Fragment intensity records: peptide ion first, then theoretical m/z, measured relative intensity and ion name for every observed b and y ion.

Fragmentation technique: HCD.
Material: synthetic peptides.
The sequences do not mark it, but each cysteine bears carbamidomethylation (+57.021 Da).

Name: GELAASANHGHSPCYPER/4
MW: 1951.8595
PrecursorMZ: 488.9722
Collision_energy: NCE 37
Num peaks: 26
175.119 38 y1
187.071 74 b2
300.155 12 b3
304.162 6 y2
401.214 62 y3
411.184 38 y6(2+)
454.700 3 y7(2+)
475.542 2 y12(3+)
504.553 8 y13(3+)
523.230 3 y8(2+)
528.232 3 y14(3+)
551.740 3 y9(2+)
564.278 40 y4
620.270 24 y10(2+)
677.291 12 y11(2+)
695.302 2 b14(2+)
712.810 11 y12(2+)
724.308 37 y5
756.326 34 y13(2+)
791.844 27 y14(2+)
821.361 100 y6
827.363 15 y15(2+)
908.393 47 y7
1045.452 29 y8
1102.474 47 y9
1239.532 6 y10

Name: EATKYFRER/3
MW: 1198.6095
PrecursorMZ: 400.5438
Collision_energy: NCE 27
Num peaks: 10
175.119 9 y1
201.087 3 b2
230.635 1 y3(2+)
304.169 13 y4(2+)
385.701 78 y5(2+)
449.748 49 y6(2+)
500.272 100 y7(2+)
513.256 6 b8(2+)
535.791 32 y8(2+)
770.394 1 y5

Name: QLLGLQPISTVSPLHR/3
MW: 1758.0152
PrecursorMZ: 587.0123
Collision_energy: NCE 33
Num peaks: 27
175.119 14 y1
242.150 25 b2
261.661 7 y4(2+)
305.177 10 y5(2+)
312.178 6 y2
354.711 2 y6(2+)
355.234 9 b3
405.235 2 y7(2+)
412.255 15 b4
425.262 4 y3
448.751 7 y8(2+)
505.293 4 y9(2+)
522.315 39 y4
525.340 11 b5
553.819 33 y10(2+)
609.347 100 y5
617.849 3 y11(2+)
653.398 26 b6
702.902 4 y13(2+)
708.415 24 y6
750.451 3 b7
759.444 4 y14(2+)
809.463 25 y7
863.535 1 b8
896.495 94 y8
1009.579 8 y9
1106.632 37 y10

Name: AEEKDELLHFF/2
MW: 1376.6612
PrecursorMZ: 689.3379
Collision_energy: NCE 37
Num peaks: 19
166.086 63 y1
201.087 100 b2
313.155 72 y2
330.130 12 b3
450.214 84 y3
458.225 10 b4
524.777 4 y8(2+)
533.264 17 b9(2+)
563.298 20 y4
573.251 32 b5
676.382 8 y5
702.294 38 b6
805.424 10 y6
815.378 63 b7
920.451 22 y7
928.462 62 b8
1048.546 10 y8
1065.521 13 b9
1177.589 5 y9

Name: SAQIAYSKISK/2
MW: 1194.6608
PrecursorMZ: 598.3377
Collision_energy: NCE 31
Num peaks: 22
147.113 5 y1
159.076 24 b2
234.145 15 y2
287.135 62 b3
347.229 6 y3
398.732 2 y7(2+)
400.219 16 b4
455.274 2 y8(2+)
471.256 8 b5
475.324 6 y4
519.303 18 y9(2+)
554.822 11 y10(2+)
562.356 17 y5
634.320 3 b6
721.352 2 b7
725.419 42 y6
796.456 100 y7
849.446 2 b8
909.540 52 y8
962.531 5 b9
1037.599 10 y9
1049.563 3 b10

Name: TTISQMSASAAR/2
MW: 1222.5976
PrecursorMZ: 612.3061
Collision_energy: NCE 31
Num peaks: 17
203.103 32 b2
246.156 3 y2
316.187 4 b3
317.193 5 y3
403.219 6 b4
404.225 13 y4
411.200 3 y8(2+)
454.716 3 y9(2+)
475.262 13 y5
511.258 3 y10(2+)
531.277 2 b5
562.294 51 y6
662.318 2 b6
693.335 54 y7
821.393 32 y8
908.425 100 y9
1021.510 28 y10

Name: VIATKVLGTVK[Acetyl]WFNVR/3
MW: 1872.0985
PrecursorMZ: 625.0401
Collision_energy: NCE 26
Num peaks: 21
175.119 5 y1
213.160 35 b2
284.197 16 b3
361.193 4 y5(2+)
388.230 15 y3
446.245 30 y6(2+)
495.780 7 y7(2+)
513.340 7 b5
535.299 43 y4
612.408 4 b6
721.378 100 y5
725.492 7 b7
795.462 21 y13(2+)
830.980 90 y14(2+)
883.561 15 b9
887.522 18 y15(2+)
891.484 64 y6
982.630 13 b10
990.552 7 y7
1148.621 16 y9
1261.705 10 y10

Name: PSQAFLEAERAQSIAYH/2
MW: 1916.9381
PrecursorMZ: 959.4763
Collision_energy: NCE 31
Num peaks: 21
156.077 100 y1
313.151 8 b3
319.140 25 y2
384.188 12 b4
390.177 17 y3
503.261 6 y4
531.256 8 b5
708.349 8 b13(2+)
773.383 5 b7
800.410 6 b15(2+)
867.434 6 y15(2+)
945.490 5 y8
1145.570 9 y10
1274.612 6 y11
1328.659 7 b12
1387.696 14 y12
1415.691 6 b13
1528.775 6 b14
1534.765 8 y13
1599.812 12 b15
1762.876 8 b16

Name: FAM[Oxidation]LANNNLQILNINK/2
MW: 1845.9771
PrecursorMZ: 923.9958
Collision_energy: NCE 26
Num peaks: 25
147.113 12 y1
219.113 8 b2
261.156 68 y2
366.148 80 b3
374.240 38 y3
479.232 22 b4
488.283 80 y4
550.269 32 b5
601.367 80 y5
664.312 10 b6
714.451 57 y6
741.425 6 y13(2+)
814.943 6 y14(2+)
842.509 34 y7
955.594 21 y8
1005.482 7 b9
1069.636 25 y9
1133.541 5 b10
1183.679 34 y10
1246.625 13 b11
1297.722 100 y11
1359.709 10 b12
1368.759 70 y12
1481.844 44 y13
1586.836 8 b14

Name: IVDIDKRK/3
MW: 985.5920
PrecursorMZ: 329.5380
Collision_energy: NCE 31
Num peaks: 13
147.113 10 y1
213.160 4 b2
216.158 10 y3(2+)
273.672 8 y4(2+)
303.214 44 y2
328.187 4 b3
330.214 61 y5(2+)
387.727 96 y6(2+)
431.309 94 y3
437.261 60 y7(2+)
546.336 100 y4
659.420 33 y5
774.447 46 y6

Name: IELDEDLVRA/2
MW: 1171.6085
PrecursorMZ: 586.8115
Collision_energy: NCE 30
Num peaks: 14
243.134 67 b2
246.156 8 y2
345.224 5 y3
356.218 4 b3
409.206 1 y7(2+)
458.309 8 y4
465.748 5 y8(2+)
471.245 3 b4
542.288 2 b9(2+)
573.336 13 y5
702.378 21 y6
817.405 45 y7
930.489 100 y8
1059.532 27 y9

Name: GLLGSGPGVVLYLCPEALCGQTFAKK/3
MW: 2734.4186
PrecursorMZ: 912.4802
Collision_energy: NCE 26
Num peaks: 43
147.113 5 y1
171.113 44 b2
275.208 10 y2
284.197 35 b3
341.218 19 b4
346.245 9 y3
428.250 17 b5
470.239 5 y8(2+)
485.272 17 b6
493.313 9 y4
526.781 4 y9(2+)
562.300 5 y10(2+)
594.361 10 y5
675.348 49 y12(2+)
722.420 2 y6
738.414 10 b9
755.363 30 y13(2+)
779.441 16 y7
811.905 20 y14(2+)
837.483 7 b10
893.437 37 y15(2+)
939.472 27 y8
949.979 54 y16(2+)
950.567 4 b11
999.513 88 y17(2+)
1049.047 11 y18(2+)
1052.556 17 y9
1077.558 11 y19(2+)
1113.630 6 b12
1123.593 16 y10
1126.084 100 y20(2+)
1154.595 70 y21(2+)
1198.111 30 y22(2+)
1226.622 80 y23(2+)
1252.635 5 y11
1283.164 14 y24(2+)
1349.688 77 y12
1386.745 4 b14
1509.719 36 y13
1622.803 15 y14
1785.866 11 y15
1898.950 6 y16
1998.019 2 y17

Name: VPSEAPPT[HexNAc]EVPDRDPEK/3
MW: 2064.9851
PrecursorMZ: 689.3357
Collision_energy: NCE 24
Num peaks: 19
147.113 8 y1
197.128 27 b2
284.160 5 b3
322.672 14 y5(2+)
373.208 95 y3
413.203 14 b4
428.712 3 y7(2+)
478.246 8 y8(2+)
484.240 38 b5
644.336 5 y5
791.883 100 y12(2+)
827.402 24 y13(2+)
847.399 97 b14(2+)
856.416 19 y7
891.923 14 y14(2+)
935.439 81 y15(2+)
960.447 8 b16(2+)
983.966 16 y16(2+)
1210.584 5 b10

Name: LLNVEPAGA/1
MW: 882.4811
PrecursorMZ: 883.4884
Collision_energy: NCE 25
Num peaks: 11
218.114 3 y3
315.166 100 y4
341.218 16 b3
440.287 20 b4
444.209 20 y5
543.277 3 y6
569.329 51 b5
657.320 5 y7
666.382 4 b6
737.419 11 b7
794.441 7 b8